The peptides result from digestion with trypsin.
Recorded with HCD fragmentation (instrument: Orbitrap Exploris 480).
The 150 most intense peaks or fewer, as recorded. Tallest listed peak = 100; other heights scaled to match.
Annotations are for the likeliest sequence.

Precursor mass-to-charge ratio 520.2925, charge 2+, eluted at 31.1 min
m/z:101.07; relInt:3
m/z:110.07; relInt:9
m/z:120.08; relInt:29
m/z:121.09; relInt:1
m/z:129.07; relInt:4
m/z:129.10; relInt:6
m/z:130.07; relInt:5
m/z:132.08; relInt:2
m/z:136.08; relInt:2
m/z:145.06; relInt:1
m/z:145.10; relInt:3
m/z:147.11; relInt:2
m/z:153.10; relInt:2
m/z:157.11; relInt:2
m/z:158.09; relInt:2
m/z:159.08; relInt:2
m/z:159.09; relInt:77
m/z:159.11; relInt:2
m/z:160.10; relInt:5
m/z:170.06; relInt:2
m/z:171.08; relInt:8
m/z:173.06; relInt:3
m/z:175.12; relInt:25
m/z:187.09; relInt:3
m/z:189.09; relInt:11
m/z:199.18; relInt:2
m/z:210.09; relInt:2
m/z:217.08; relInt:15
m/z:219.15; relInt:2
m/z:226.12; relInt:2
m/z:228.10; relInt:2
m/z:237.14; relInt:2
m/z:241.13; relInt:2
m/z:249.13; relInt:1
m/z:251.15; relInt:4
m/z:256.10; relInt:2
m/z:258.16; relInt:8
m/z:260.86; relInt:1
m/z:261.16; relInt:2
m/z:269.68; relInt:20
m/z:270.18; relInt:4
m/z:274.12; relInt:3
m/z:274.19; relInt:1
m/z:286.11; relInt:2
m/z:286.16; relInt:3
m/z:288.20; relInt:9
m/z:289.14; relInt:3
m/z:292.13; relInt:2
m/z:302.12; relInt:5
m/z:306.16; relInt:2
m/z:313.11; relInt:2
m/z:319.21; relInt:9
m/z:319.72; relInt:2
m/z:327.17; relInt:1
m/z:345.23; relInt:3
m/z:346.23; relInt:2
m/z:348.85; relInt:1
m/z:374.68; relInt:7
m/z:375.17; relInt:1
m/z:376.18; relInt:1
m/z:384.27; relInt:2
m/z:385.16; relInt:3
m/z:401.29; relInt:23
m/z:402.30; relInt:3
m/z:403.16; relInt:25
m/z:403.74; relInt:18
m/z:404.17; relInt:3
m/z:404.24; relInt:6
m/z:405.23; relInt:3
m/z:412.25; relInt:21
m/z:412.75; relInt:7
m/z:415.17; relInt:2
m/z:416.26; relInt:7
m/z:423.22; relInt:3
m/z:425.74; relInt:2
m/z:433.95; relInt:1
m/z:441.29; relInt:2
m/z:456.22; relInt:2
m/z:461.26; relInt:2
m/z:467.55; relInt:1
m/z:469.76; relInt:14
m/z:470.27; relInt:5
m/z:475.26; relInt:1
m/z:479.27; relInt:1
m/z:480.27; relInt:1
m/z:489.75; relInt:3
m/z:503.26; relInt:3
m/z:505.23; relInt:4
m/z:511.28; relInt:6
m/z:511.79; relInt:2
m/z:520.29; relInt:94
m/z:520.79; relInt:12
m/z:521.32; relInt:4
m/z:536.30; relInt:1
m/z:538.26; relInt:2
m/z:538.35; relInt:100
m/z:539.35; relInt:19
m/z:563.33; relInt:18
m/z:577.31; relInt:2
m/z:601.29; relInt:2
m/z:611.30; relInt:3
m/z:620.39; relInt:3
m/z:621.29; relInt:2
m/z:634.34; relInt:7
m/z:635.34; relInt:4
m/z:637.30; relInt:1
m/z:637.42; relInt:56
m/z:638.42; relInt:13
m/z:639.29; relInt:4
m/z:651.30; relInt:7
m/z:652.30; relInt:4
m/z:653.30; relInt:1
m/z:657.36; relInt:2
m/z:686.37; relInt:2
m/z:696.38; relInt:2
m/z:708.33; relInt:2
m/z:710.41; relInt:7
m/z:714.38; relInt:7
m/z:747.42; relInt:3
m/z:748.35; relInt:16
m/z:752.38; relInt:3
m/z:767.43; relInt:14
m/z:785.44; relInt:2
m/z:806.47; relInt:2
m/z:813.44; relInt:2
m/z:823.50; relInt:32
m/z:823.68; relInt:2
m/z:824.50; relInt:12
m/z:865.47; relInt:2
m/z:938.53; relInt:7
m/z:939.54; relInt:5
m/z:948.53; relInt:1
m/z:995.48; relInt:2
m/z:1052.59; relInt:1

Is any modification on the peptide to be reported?
None to report.

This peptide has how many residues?
Length: 8 residues.

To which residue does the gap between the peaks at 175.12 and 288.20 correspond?
The gap is 113.08, which matches leucine or isoleucine (L/I), residue mass 113.08.

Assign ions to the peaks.
y1 +R at 175.12; y2 +L at 288.20; y3 +L at 401.29; y4 +H at 538.35; y4^2+ at 269.68; y5 +V at 637.42; y5^2+ at 319.21; y6 +W at 823.50; y6^2+ at 412.25; y7 +D at 938.53; y7^2+ at 469.76; b2 +TD at 217.08; b3 +W at 403.16; b5 +VH at 639.29; b6 +L at 752.38; b7 +L at 865.47; y1-H2O at 157.11; y1-NH3 at 158.09; y5-NH3 at 620.39; y6-NH3 at 806.47; y6-NH3^2+ at 403.74; y7-NH3^2+ at 461.26; b3-H2O at 385.16; b5-H2O at 621.29; a2 at 189.09; a3 at 375.17; precursor-H2O^2+ at 511.28; precursor^2+ at 520.29; int. VH at 237.14; int. HL at 251.15; int. WV-CO at 258.16; int. WV at 286.16; int. DW at 302.12; int. WVH at 423.22; int. WVHL at 536.30; Imm-H at 110.07; Imm-W at 159.09; Imm-W iso1 at 160.10; y4^2+ iso1 at 270.18; y5^2+ iso1 at 319.72; y3 iso1 at 402.30; b3 iso1 at 404.17; y6-NH3^2+ iso1 at 404.24; y6^2+ iso1 at 412.75; y7^2+ iso1 at 470.27; precursor-H2O^2+ iso1 at 511.79; precursor^2+ iso1 at 520.79; y4 iso1 at 539.35; y5 iso1 at 638.42; y6 iso1 at 824.50; y7 iso1 at 939.54

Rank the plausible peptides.
TDWVHLLR (99%)
Likely co-fragmented peptide: KLDDELVPMDMVR (3+), giving y2 at 274.19; y3 at 405.23; y5 at 651.30; y6 at 748.35; b7 at 813.44